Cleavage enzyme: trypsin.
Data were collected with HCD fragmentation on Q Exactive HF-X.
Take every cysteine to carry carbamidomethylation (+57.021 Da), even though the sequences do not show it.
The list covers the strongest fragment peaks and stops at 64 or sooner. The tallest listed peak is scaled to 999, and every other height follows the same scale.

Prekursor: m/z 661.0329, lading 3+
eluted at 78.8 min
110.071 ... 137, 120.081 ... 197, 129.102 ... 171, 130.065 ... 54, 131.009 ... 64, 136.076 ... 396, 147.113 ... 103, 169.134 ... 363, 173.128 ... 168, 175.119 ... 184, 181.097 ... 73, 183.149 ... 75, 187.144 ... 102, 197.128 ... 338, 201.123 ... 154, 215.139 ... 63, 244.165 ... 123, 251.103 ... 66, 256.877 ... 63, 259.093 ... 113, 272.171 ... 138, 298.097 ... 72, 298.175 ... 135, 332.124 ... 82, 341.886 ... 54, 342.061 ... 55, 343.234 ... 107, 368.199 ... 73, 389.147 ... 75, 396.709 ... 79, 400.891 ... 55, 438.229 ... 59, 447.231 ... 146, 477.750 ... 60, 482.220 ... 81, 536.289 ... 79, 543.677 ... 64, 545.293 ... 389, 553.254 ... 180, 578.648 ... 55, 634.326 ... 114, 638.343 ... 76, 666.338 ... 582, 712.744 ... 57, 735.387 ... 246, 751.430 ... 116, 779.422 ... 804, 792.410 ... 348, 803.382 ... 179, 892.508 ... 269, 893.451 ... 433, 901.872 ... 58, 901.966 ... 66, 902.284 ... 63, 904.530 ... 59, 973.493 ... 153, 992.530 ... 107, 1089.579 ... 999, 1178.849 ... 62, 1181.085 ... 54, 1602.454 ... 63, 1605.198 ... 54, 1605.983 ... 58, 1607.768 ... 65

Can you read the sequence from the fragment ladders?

The 3+ precursor ion, m/z 661.0329, has neutral mass 1980.077 Da.

y series | from C-terminus | start H2O + H+ (19.018):
y1 175.119: +156.101 = R
y2 272.171: +97.052 = P
y ion 638.343: +366.172 = a gap of unknown composition
y ion 735.387: +97.044 = P
y ion 792.410: +57.023 = G
y ion 893.451: +101.041 = T
y ion 992.530: +99.079 = V
y ion 1089.579: +97.049 = P
Delta (MH+ - last y): 891.51 = a gap of unknown composition

b ladder, starting at 1.007 for a proton, read from the N-terminus:
b2 298.097: +297.090 = a gap that fits C(+57.02) + H (order open)
b4 482.220: +184.123 = a gap that fits A + L/I (order open)
b5 553.254: +71.034 = A
b6 666.338: +113.084 = L/I
b7 779.422: +113.084 = L/I
b8 892.508: +113.086 = L/I

Sequence with mass gaps: (297.090 Da)(184.123 Da)ALLLPVTGP(366.172 Da)PR. Each L may be isoleucine.

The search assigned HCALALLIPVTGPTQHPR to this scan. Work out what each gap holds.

HC(+57.02) accounts for the 297.090 gap (calc. 297.090).
AL accounts for the 184.123 gap (calc. 184.121).
TQH accounts for the 366.172 gap (calc. 366.165).
The peptide's calculated mass is 1980.073 Da.

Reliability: 0.99
Marked peaks:
y1 175.119
y2 272.171
y5 638.343
y6 735.387
y6++ 368.199
y7 792.410
y7++ 396.709
y8 893.451
y8++ 447.231
y9 992.530
y10 1089.579
y10++ 545.293
b2 298.097
b4 482.220
b5 553.254
b6 666.338
b7 779.422
b8 892.508
y8-H2O++ 438.229
y10-H2O++ 536.289
a7 751.430
int PV-CO 169.134
int VT-CO 173.128
int PV 197.128
int VT 201.123
int PVT 298.175
immonium H 110.071